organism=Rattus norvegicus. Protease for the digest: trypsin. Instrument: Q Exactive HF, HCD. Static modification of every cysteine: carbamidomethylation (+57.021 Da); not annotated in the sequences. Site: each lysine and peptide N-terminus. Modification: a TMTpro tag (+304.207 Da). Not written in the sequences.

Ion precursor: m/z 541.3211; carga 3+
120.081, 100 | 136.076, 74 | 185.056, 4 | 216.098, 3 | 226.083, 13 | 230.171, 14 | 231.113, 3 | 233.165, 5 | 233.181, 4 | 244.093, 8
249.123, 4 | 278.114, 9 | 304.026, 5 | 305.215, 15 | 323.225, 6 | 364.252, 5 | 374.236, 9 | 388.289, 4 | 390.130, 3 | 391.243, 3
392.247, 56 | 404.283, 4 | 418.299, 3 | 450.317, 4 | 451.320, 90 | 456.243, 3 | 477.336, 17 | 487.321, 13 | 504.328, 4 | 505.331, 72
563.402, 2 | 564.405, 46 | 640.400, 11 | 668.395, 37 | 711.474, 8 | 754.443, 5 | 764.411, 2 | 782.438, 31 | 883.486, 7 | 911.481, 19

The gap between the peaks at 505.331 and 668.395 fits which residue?
A residue mass of 163.063, that of tyrosine (Y), matches the observed gap of 163.064.

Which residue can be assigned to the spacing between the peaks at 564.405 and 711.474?
The match is phenylalanine (F): gap 147.069, residue mass 147.068.

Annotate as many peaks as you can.
m/z 451.320: y1 +K
m/z 564.405: y2 +L
m/z 711.474: y3 +F
m/z 392.247: b1 +S
m/z 505.331: b2 +I
m/z 668.395: b3 +Y
m/z 782.438: b4 +N
m/z 911.481: b5 +E
m/z 487.321: b2-H2O
m/z 364.252: a1
m/z 477.336: a2
m/z 640.400: a3
m/z 754.443: a4
m/z 883.486: a5
m/z 216.098: int. NE-CO
m/z 226.083: int. NE-H2O
m/z 244.093: int. NE
m/z 278.114: int. YN
m/z 120.081: F immonium
m/z 136.076: Y immonium
m/z 305.215: whole tag

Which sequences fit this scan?
SIYNEFLK
Reliability: confident

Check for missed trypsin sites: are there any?
None.